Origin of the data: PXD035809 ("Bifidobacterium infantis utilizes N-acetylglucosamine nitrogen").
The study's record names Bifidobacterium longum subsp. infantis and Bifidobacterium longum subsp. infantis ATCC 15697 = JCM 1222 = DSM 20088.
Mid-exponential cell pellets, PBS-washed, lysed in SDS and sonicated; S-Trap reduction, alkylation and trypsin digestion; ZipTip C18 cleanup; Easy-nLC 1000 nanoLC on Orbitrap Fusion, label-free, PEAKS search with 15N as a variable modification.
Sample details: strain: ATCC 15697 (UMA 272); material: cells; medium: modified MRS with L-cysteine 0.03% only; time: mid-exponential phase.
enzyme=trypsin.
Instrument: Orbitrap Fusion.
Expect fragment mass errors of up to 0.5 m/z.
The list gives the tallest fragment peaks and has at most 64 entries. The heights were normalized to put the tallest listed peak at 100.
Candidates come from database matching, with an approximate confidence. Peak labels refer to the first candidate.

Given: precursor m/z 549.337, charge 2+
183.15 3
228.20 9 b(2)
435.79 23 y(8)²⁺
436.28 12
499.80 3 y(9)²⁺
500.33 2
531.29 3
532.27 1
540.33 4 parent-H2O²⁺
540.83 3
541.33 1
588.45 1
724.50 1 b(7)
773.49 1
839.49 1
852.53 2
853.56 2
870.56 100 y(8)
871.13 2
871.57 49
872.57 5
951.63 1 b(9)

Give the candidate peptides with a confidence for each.
VKPGQTIQVK
Conf.: 99%